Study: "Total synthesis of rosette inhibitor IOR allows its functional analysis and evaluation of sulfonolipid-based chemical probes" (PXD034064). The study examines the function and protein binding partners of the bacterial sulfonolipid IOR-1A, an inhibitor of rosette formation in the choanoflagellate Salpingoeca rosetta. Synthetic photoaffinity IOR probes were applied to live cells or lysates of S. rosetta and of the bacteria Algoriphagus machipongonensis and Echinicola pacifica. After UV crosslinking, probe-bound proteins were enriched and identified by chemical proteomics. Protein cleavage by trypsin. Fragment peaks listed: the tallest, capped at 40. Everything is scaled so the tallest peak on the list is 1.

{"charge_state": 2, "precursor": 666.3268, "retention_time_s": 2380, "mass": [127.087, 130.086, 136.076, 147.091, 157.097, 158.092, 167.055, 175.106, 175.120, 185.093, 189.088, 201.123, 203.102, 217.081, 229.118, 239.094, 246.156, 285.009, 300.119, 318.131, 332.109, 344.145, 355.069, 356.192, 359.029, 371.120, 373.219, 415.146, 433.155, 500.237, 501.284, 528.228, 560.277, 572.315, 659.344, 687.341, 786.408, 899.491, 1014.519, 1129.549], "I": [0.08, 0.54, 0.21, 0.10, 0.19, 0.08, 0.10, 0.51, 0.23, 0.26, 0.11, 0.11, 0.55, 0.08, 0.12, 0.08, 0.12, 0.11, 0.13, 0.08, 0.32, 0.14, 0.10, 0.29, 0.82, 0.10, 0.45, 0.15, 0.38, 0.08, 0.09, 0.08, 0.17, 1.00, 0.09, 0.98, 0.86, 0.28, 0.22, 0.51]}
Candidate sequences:
1) TTDDLVDAQPTR, confident
Chemical formula: C54H90N16O23 | Monoisotopic mass: 1330.6365 Da | Precursor mass error: +1.9 ppm | Share of listed intensity explained: 73% | Cleavages seen: 9 of 11 | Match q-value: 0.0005 | Protein match: RNA helicase (PTSG_00863, F2TXP7) | Organism: Salpingoeca rosetta | Neutral mass: 1330.639 Da
Ion assignments: y(1)-17 158.09 | a(2) 175.11 | y(1) 175.12 | b(2)-18 185.09 | int TD-28 189.09 | int DL-28 201.12 | b(2) 203.10 | int TD 217.08 | int DL 229.12 | b(3)-18 300.12 | b(3) 318.13 | int TDD 332.11 | int DDL 344.15 | y(3)-17 356.19 | y(3) 373.22 | b(4)-18 415.15 | b(4) 433.16 | y(4) 501.28 | b(5)-18 528.23 | y(5) 572.32 | y(6) 687.34 | y(7) 786.41 | y(8) 899.49 | y(9) 1014.52 | y(10) 1129.55